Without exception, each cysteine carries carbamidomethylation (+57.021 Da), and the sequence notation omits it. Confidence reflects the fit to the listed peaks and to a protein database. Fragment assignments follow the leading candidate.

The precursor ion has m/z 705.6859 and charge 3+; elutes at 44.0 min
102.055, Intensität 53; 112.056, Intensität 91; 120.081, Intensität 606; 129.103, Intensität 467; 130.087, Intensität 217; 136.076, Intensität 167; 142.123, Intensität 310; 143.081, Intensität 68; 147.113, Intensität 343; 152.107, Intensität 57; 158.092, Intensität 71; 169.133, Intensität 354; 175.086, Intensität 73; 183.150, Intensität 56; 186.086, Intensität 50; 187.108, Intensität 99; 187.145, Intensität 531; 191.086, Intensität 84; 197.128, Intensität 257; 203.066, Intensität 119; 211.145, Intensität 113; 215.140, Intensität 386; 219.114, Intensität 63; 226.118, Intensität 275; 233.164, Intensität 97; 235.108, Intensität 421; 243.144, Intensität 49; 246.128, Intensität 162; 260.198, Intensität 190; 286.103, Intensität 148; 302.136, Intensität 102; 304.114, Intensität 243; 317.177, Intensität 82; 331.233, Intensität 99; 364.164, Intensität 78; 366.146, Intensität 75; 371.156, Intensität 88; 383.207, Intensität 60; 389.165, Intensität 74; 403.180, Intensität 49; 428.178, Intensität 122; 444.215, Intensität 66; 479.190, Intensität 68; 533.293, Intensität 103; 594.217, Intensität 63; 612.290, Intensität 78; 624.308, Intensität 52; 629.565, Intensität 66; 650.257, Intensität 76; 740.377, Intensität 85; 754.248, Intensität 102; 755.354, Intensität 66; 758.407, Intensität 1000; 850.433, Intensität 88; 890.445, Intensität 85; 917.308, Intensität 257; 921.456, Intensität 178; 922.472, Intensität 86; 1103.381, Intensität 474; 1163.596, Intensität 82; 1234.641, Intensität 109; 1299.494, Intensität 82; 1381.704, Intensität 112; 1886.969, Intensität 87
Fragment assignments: {"147.11": "y1", "260.20": "y2", "331.23": "y3", "533.29": "y5", "758.41": "y7", "921.46": "y8", "1163.60": "y10", "1234.64": "y11", "1381.70": "y12", "215.14": "b2", "129.10": "y1-H2O", "130.09": "y1-NH3", "197.13": "b2-H2O", "187.15": "a2", "158.09": "AN-CO internal", "186.09": "AN internal", "187.11": "VS internal", "203.07": "SD internal", "219.11": "FA internal", "226.12": "PQ internal", "243.14": "NK internal", "286.10": "TSD-H2O internal", "302.14": "SDV internal", "304.11": "TSD internal", "366.15": "SMF internal", "389.17": "SDVS internal", "403.18": "TSDV internal", "428.18": "PQSD internal", "120.08": "F immonium", "136.08": "Y immonium"}
Top hit: ITSDVSMFANKYPQSDALK (confidence 99%)
PTMs: none | Elemental formula: C93H147N23O31S | Theoretical neutral mass: 2114.0354 Da | Precursor error: +0.2 ppm | Cleavages seen: 10 of 18 | From protein: DUF1565 domain-containing protein (TPE_2561, S6A218) | Residues: 413-431 | Observed mass: 2114.036 Da

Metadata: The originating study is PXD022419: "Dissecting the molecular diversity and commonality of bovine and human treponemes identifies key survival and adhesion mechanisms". Conditions of this sample: organism: Treponema pedis; material: cell pellet. Cleavage enzyme: trypsin. These spectra were measured on Q Exactive.